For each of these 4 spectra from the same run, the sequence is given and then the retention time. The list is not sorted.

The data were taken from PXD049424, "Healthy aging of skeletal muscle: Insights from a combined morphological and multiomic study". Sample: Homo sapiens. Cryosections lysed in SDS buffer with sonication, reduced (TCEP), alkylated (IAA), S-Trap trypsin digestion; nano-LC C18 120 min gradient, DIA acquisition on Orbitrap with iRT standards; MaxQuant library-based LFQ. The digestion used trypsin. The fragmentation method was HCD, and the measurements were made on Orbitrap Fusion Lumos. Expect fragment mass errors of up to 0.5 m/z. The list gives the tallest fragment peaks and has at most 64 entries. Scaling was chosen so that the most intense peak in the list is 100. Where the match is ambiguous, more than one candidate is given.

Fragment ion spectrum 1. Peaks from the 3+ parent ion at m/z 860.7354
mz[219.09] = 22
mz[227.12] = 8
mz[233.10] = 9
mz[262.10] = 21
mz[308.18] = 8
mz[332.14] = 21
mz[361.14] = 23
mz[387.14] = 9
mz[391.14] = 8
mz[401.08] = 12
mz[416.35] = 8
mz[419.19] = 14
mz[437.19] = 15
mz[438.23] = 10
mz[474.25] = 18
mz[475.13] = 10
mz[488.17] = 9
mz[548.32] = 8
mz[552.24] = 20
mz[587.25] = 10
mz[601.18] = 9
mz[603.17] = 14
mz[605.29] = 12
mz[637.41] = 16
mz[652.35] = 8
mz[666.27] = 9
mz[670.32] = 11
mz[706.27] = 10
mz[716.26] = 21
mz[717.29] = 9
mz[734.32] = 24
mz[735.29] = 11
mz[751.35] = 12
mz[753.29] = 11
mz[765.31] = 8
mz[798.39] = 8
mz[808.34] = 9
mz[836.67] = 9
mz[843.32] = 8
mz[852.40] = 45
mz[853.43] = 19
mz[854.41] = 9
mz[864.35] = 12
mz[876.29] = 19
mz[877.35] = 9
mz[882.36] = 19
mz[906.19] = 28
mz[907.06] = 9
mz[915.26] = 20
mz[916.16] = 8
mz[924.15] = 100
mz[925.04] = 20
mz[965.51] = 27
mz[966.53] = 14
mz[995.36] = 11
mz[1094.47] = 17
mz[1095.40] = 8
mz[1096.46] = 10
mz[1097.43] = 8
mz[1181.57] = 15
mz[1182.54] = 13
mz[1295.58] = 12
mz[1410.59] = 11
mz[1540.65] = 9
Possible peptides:
1. AM(ox)LSWEPPLEDGGSEITNYIVDK - 0.90
Fragment matches: b2 (219.09), y2 (262.10), b3 (332.14), y3 (361.14), a4 (391.14), b4-H2O (401.08), b4 (419.19), y4 (474.25), b5-H2O (587.25), b5 (605.29), y5 (637.41), a6 or y13^2+ (706.27), b6-H2O (716.26), b6-H2O isotope (717.29), b6 (734.32), b6 isotope (735.29), y6 (751.35), b15^2+ (808.34), y7 (852.40), y7 isotope (853.43), y17^2+ (924.15), y8 (965.51), y8 isotope (966.53), y9 (1094.47), y9 isotope (1095.40), y10 (1181.57), y10 isotope (1182.54), y12 (1295.58), y13 (1410.59)
Recorded at 82.2 min

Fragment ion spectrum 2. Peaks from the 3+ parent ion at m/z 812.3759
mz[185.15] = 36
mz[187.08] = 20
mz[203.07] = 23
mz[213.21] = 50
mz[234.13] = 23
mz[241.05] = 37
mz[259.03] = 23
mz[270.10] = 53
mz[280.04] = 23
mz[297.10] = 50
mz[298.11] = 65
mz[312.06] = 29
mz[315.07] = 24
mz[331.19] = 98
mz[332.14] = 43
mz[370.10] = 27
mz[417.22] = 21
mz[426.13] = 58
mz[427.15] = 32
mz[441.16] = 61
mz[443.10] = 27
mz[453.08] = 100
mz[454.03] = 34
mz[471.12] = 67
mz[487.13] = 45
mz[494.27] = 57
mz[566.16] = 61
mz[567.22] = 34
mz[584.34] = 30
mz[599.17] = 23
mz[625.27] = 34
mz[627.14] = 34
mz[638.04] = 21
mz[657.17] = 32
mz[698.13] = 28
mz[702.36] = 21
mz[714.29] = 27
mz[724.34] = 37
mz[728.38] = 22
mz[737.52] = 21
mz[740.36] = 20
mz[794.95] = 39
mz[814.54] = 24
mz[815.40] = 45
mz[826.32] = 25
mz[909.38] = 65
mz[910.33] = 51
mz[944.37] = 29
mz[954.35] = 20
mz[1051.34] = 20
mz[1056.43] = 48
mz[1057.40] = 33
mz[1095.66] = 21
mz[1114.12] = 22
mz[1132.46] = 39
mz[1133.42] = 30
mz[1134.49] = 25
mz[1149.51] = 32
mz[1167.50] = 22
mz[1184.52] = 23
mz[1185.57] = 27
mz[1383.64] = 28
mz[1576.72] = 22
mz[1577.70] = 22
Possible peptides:
1. (pyro)-QWQPDVEWAQQFGGAVMYPSK - 0.99
Fragment matches: y2 (234.13), a2 (270.10), b2-H2O (280.04), b2 (298.11), y3 (331.19), b3 (426.13), y4 (494.27), y5 (625.27), y12^2+ (657.17), y6 (724.34), y9 (909.38), y10 (1056.43), y10 isotope (1057.40), y11-NH3 (1167.50), y11 (1184.52), y13 (1383.64)
Recorded at 103.3 min

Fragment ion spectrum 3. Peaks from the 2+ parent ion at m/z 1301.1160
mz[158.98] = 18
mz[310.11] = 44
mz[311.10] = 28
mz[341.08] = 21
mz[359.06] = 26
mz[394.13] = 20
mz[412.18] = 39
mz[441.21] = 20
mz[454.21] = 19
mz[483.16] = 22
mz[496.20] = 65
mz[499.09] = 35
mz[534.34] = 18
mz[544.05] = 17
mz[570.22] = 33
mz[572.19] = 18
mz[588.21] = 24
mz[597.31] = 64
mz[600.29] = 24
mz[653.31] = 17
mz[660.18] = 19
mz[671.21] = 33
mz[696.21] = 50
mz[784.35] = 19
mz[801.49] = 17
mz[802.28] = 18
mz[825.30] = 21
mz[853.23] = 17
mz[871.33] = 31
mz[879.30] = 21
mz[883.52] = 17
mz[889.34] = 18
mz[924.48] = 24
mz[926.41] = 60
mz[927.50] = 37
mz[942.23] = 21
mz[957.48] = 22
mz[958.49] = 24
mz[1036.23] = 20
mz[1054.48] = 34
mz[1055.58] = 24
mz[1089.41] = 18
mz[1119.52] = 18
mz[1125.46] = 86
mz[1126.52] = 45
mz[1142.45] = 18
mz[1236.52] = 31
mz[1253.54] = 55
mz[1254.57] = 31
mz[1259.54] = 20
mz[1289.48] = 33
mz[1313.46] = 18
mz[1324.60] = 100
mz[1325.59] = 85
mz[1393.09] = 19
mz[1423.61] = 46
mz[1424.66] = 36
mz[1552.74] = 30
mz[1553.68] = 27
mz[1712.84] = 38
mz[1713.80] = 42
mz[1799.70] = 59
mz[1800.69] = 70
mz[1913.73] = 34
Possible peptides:
1. TEAGASATLSC(cam)EVAQAQTEVTWYK - 0.99
Fragment matches: immonium W (158.98), y2 (310.11), b4-H2O (341.08), b4 (359.06), b5-H2O (412.18), y3 (496.20), b6-H2O (499.09), b7-H2O (570.22), b7 (588.21), y4 (597.31), b8-H2O (671.21), y5 (696.21), b9-H2O (784.35), b9 (802.28), y6 (825.30), b10-H2O (871.33), b10 (889.34), y7 (926.41), y7 isotope (927.50), y8 (1054.48), y8 isotope (1055.58), y9 (1125.46), y9 isotope (1126.52), y10-NH3 (1236.52), y10 (1253.54), y10 isotope (1254.57), b13-H2O (1259.54), y11 (1324.60), y11 isotope (1325.59), y12 (1423.61), y12 isotope (1424.66), y13 (1552.74), y13 isotope (1553.68), y14 (1712.84), y14 isotope (1713.80), y15 (1799.70), y15 isotope (1800.69)
Recorded at 65.9 min

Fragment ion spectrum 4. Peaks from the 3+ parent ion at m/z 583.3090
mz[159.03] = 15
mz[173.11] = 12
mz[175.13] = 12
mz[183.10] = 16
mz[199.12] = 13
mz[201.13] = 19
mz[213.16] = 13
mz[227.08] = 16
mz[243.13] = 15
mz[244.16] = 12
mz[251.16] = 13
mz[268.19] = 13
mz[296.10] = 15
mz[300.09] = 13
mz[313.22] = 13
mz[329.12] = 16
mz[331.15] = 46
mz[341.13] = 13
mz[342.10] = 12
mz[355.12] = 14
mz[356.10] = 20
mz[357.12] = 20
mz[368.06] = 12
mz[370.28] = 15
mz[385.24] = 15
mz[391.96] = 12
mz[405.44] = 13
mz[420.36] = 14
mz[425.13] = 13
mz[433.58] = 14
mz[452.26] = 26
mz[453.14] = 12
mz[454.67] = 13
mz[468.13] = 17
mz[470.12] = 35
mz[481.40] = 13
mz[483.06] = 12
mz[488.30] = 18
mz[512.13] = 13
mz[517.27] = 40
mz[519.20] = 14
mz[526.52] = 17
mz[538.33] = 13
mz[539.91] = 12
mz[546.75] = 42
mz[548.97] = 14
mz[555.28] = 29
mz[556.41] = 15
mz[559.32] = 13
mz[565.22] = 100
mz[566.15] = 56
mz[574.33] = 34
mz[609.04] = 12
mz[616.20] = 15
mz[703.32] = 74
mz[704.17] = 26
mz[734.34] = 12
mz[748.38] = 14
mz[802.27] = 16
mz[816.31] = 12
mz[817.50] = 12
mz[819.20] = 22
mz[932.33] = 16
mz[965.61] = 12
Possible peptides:
1. LENLYDALISVADPSK - 0.99
Fragment matches: b2 (243.13), a3 (329.12), y3 (331.15), b3 (357.12), b4-H2O (452.26), b4 (470.12), y5 (517.27), y7 (703.32), y7 isotope (704.17), b6 (748.38), b7-NH3 (802.27), y8 (816.31), b7 (819.20), b8 (932.33)
Recorded at 89.0 min